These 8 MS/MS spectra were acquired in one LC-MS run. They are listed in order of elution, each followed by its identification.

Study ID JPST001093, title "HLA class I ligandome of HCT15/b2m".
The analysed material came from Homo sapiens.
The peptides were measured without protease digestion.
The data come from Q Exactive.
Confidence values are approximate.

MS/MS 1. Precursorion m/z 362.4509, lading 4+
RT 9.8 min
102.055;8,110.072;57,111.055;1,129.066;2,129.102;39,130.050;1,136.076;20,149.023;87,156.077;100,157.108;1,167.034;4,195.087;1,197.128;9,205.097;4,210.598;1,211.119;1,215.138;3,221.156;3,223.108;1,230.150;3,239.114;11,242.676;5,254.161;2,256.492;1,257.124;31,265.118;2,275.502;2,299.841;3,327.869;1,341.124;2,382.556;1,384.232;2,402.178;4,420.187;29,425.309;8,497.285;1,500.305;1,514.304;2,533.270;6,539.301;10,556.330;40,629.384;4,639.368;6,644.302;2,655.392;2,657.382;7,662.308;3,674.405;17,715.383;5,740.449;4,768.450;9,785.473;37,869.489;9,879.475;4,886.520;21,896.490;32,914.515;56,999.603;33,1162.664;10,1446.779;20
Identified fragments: 156.077 [y1]; 257.124 [y2]; 129.066 [y2(2+)]; 420.187 [y3]; 210.598 [y3(2+)]; 533.270 [y4]; 662.308 [y5]; 157.108 [b2(2+)]; 221.156 [b3(2+)]; 556.330 [b4]; 657.382 [b5]; 785.473 [b6]; 914.515 [b7]; 514.304 [b8(2+)]; 239.114 [y2-H2O]; 402.178 [y3-H2O]; 644.302 [y5-H2O]; 539.301 [b4-NH3]; 639.368 [b5-H2O]; 768.450 [b6-NH3]; 384.232 [b6-H2O(2+)]; 629.384 [a5]; 886.520 [a7]; 1446.779 [p]; 230.150 [int TK]; 265.118 [int YT]; 102.055 [Imm-E]; 110.072 [Imm-H]; 136.076 [Imm-Y]
Best hit: RRKDTKEIYTH
Match confidence: very strong, 99%
Order not shown by the fragments: none

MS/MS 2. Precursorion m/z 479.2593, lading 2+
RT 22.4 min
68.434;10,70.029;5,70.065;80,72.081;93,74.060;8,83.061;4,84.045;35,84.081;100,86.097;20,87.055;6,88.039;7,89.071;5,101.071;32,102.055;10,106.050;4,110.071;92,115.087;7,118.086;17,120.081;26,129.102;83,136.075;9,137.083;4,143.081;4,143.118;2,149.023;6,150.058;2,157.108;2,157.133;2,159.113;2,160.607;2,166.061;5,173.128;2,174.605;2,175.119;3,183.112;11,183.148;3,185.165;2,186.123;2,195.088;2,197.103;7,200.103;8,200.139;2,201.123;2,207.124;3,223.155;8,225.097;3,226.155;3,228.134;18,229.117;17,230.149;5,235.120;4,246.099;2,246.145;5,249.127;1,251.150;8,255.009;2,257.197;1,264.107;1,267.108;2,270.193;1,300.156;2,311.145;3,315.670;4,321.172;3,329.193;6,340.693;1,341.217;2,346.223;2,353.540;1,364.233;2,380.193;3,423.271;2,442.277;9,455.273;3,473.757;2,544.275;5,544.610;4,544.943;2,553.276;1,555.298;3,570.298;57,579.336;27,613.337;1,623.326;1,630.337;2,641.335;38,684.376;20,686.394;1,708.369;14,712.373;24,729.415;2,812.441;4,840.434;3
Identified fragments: 118.086 [y1]; 246.145 [y2]; 270.193 [b2]; 455.273 [b4]; 570.298 [b5]; 641.335 [b6]; 321.172 [b6(2+)]; 712.373 [b7]; 840.434 [b8]; 228.134 [y2-H2O]; 229.117 [y2-NH3]; 300.156 [y3-NH3]; 553.276 [b5-NH3]; 623.326 [b6-H2O]; 613.337 [a6]; 684.376 [a7]; 812.441 [a8]; 72.081 [Imm-V]; 84.045 [Imm-Q-NH3]; 86.097 [Imm-L/I]; 87.055 [Imm-N]; 88.039 [Imm-D]; 101.071 [Imm-Q]
Best hit: RLANDAAQV
Match confidence: very strong, 99%
Order not shown by the fragments: R1-L2, A3-N4

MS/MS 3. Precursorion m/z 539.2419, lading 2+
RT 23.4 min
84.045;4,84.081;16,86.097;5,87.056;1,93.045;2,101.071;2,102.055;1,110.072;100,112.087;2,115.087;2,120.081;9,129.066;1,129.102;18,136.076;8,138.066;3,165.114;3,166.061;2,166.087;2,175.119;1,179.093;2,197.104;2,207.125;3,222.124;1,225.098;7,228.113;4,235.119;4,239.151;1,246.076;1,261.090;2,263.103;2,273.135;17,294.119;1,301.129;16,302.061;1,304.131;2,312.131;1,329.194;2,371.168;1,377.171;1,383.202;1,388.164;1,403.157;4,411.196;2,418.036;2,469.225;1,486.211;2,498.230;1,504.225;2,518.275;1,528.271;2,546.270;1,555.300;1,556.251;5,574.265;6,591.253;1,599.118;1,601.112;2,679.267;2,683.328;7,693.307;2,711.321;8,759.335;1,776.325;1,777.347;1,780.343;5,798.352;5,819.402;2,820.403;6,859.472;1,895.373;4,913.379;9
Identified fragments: 166.087 [y1]; 504.225 [y4]; 591.253 [y5]; 777.347 [y7]; 301.129 [b2]; 388.164 [b3]; 574.265 [b5]; 711.321 [b6]; 798.352 [b7]; 263.103 [y2-NH3]; 486.211 [y4-H2O]; 759.335 [y7-H2O]; 469.225 [b4-H2O]; 556.251 [b5-H2O]; 693.307 [b6-H2O]; 780.343 [b7-H2O]; 895.373 [b8-NH3]; 273.135 [a2]; 546.270 [a5]; 683.328 [a6]; 197.104 [int SH-CO]; 225.098 [int SH]; 294.119 [int SHS-H2O]; 312.131 [int SHS]; 411.196 [int SVSH]; 87.056 [Imm-N]; 110.072 [Imm-H]; 120.081 [Imm-F]; 136.076 [Imm-Y]
Best hit: HYSVSHSNF
Match confidence: very strong, 99%
Order not shown by the fragments: H1-Y2

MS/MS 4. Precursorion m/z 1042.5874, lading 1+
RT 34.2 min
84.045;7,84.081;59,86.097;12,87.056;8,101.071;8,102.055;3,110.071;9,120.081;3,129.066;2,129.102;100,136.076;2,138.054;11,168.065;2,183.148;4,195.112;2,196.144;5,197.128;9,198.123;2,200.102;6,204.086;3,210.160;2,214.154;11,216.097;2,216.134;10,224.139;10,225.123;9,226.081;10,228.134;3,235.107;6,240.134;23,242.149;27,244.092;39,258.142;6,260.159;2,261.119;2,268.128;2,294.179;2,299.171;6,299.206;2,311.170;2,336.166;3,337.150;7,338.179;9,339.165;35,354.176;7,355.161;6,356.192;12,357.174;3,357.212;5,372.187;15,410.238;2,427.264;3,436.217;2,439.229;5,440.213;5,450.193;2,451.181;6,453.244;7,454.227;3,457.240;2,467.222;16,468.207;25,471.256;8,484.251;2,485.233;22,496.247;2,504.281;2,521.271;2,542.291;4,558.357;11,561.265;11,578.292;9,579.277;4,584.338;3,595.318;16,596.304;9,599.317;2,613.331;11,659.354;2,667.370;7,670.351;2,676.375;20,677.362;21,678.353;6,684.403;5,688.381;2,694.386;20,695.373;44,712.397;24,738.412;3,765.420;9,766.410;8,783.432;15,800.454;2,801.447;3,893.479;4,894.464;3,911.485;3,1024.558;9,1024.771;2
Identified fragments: 260.159 [y2]; 558.357 [y5]; 801.447 [y7]; 242.149 [b2]; 356.192 [b3]; 485.233 [b4]; 613.331 [b5]; 712.397 [b6]; 783.432 [b7]; 911.485 [b8]; 467.222 [b4-H2O]; 468.207 [b4-NH3]; 595.318 [b5-H2O]; 596.304 [b5-NH3]; 694.386 [b6-H2O]; 695.373 [b6-NH3]; 765.420 [b7-H2O]; 766.410 [b7-NH3]; 893.479 [b8-H2O]; 894.464 [b8-NH3]; 101.071 [a1]; 214.154 [a2]; 457.240 [a4]; 684.403 [a6]; 299.171 [int VAQ]; 299.206 [int KVA]; 339.165 [int LNE-H2O]; 354.176 [int NEK-H2O]; 357.174 [int LNE]; 357.212 [int EKV]; 372.187 [int NEK]; 427.264 [int KVAQ]; 471.256 [int NEKV]; 84.045 [Imm-E-H2O]; 84.081 [Imm-K-NH3]; 86.097 [Imm-L/I]; 87.056 [Imm-N]; 102.055 [Imm-E]
Best hit: QLNEKVAQL
Match confidence: very strong, 99%
Order not shown by the fragments: Q1-L2

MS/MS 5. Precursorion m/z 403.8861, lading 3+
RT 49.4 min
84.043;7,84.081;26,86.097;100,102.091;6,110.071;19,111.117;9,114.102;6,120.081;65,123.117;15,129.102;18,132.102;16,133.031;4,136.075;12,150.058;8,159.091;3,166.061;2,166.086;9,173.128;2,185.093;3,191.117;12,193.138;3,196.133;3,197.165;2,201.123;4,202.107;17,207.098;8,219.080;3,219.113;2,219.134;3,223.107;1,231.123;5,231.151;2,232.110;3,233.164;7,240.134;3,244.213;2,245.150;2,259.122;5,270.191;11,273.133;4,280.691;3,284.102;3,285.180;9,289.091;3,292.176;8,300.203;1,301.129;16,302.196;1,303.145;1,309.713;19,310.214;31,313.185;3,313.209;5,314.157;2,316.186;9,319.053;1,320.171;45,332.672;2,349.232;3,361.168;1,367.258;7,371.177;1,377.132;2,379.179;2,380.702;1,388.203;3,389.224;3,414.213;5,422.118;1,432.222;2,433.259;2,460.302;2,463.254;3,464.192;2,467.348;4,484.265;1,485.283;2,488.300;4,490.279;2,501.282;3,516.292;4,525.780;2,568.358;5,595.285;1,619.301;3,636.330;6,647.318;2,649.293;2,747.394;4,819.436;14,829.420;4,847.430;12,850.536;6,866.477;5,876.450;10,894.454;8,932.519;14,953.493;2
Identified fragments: 132.102 [y1]; 219.134 [y2]; 316.186 [y3]; 463.254 [y4]; 320.171 [b2]; 516.292 [b4]; 619.301 [b5]; 747.394 [b6]; 201.123 [y2-H2O]; 303.145 [b2-NH3]; 876.450 [b7-H2O]; 292.176 [a2]; 389.224 [a3]; 488.300 [a4]; 379.179 [int CKF]; 84.081 [Imm-K-NH3]; 86.097 [Imm-L/I]; 120.081 [Imm-F]; 136.075 [Imm-Y]
Best hit: RYPVCKFPSL
Match confidence: very strong, 99%
Order not shown by the fragments: R1-Y2, P3-V4

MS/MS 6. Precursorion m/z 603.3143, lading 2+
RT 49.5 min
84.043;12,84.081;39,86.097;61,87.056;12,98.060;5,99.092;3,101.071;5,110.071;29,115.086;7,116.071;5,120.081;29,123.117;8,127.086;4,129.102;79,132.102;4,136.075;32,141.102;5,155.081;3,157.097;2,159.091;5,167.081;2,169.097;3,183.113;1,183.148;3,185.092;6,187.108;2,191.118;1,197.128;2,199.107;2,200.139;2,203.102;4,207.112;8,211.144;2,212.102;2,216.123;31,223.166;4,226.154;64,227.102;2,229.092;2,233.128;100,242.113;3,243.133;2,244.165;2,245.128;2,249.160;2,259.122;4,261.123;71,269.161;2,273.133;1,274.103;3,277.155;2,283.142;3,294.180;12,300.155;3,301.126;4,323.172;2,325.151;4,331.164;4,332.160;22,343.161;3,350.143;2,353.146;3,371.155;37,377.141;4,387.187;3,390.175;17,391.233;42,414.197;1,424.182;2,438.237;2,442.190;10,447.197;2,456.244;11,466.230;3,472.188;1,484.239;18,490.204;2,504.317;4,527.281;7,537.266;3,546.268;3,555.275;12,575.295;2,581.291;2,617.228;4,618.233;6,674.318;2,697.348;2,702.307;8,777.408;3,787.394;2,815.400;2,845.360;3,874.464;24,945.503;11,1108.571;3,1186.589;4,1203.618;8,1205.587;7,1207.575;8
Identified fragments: 294.180 [y2]; 391.233 [y3]; 504.317 [y4]; 777.408 [y7]; 874.464 [y8]; 945.503 [y9]; 1108.571 [y10]; 261.123 [b2]; 332.160 [b3]; 702.307 [b7]; 815.400 [b8]; 277.155 [y2-NH3]; 546.268 [y10-NH3(2+)]; 233.128 [a2]; 787.394 [a8]; 141.102 [int AP-CO]; 157.097 [int PS-CO]; 167.081 [int PS-H2O]; 169.097 [int AP]; 183.148 [int IP-CO]; 185.092 [int PS]; 211.144 [int IP]; 226.154 [int PK]; 242.113 [int PSG]; 243.133 [int EI]; 274.103 [int SGE]; 300.155 [int GEI]; 371.155 [int PSGE]; 387.187 [int SGEI]; 484.239 [int PSGEI]; 581.291 [int PSGEIP]; 84.043 [Imm-E-H2O]; 84.081 [Imm-K-NH3]; 86.097 [Imm-L/I]; 120.081 [Imm-F]; 136.075 [Imm-Y]
Best hit: PYAPSGEIPKF
Match confidence: very strong, 99%
Order not shown by the fragments: S5-E7, K10-F11

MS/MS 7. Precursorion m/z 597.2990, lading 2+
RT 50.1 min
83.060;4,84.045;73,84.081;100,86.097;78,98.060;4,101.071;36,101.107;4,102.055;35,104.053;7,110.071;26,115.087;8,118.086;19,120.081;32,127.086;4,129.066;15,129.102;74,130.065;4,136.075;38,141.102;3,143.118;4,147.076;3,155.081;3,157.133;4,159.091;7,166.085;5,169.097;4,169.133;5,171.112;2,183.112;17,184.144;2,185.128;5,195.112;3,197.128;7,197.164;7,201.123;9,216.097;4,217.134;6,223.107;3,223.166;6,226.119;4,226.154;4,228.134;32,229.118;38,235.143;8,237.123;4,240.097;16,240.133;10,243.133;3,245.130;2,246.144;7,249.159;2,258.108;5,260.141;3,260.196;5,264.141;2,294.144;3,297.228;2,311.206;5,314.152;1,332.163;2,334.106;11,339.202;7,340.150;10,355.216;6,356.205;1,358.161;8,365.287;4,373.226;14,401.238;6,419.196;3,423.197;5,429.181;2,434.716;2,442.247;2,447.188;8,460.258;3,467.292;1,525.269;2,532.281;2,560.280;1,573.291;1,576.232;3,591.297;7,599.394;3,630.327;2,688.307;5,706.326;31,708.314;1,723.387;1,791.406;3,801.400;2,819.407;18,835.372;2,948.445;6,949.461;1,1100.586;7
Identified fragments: 118.086 [y1]; 246.144 [y2]; 260.141 [b2]; 373.226 [b3]; 460.258 [b4]; 591.297 [b5]; 706.326 [b6]; 819.407 [b7]; 948.445 [b8]; 228.134 [y2-H2O]; 229.118 [y2-NH3]; 358.161 [y3-NH3]; 355.216 [b3-H2O]; 442.247 [b4-H2O]; 573.291 [b5-H2O]; 688.307 [b6-H2O]; 801.400 [b7-H2O]; 101.107 [a1]; 314.152 [int MIS-H2O]; 332.163 [int MIS]; 334.106 [int SMD]; 447.188 [int ISMD]; 84.045 [Imm-E-H2O]; 84.081 [Imm-K-NH3]; 86.097 [Imm-L/I]; 101.071 [Imm-Q]; 102.055 [Imm-E]; 104.053 [Imm-M]
Best hit: KMISMDIEQV
Match confidence: very strong, 99%
Order not shown by the fragments: K1-M2

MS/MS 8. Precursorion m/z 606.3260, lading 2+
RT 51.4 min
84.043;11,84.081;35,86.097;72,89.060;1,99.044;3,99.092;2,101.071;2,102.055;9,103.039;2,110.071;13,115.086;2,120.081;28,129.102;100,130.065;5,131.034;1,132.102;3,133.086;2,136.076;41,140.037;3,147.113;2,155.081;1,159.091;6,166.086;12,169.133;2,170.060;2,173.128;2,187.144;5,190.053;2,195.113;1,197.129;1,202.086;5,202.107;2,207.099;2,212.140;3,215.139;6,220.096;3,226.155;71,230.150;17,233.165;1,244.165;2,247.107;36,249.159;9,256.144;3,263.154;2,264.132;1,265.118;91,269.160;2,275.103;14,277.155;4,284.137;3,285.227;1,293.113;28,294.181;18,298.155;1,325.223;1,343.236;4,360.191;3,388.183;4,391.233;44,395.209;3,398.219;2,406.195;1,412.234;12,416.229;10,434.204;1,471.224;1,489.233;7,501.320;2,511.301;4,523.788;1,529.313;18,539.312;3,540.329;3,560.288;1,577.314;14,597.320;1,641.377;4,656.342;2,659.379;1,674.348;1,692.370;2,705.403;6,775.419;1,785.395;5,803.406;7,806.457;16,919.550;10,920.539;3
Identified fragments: 166.086 [y1]; 294.181 [y2]; 391.233 [y3]; 577.314 [y4]; 705.403 [y5]; 806.457 [y6]; 919.550 [y7]; 293.113 [b2]; 406.195 [b3]; 523.788 [b8(2+)]; 277.155 [y2-NH3]; 560.288 [y4-NH3]; 275.103 [b2-H2O]; 388.183 [b3-H2O]; 489.233 [b4-H2O]; 803.406 [b6-H2O]; 102.055 [a1]; 265.118 [a2]; 597.320 [p-H2O(2+)]; 187.144 [int LT-CO]; 197.129 [int LT-H2O]; 212.140 [int TK-H2O]; 215.139 [int LT]; 226.155 [int PK]; 230.150 [int TK]; 256.144 [int WP-CO]; 284.137 [int WP]; 325.223 [int LTK-H2O]; 343.236 [int LTK]; 398.219 [int TKW-H2O]; 412.234 [int KWP]; 416.229 [int TKW]; 529.313 [int LTKW]; 540.329 [int KWPK]; 84.043 [Imm-E-H2O]; 84.081 [Imm-K-NH3]; 86.097 [Imm-L/I]; 120.081 [Imm-F]; 136.076 [Imm-Y]; 159.091 [Imm-W]
Best hit: EYLTKWPKF
Match confidence: very strong, 99%
Order not shown by the fragments: E1-Y2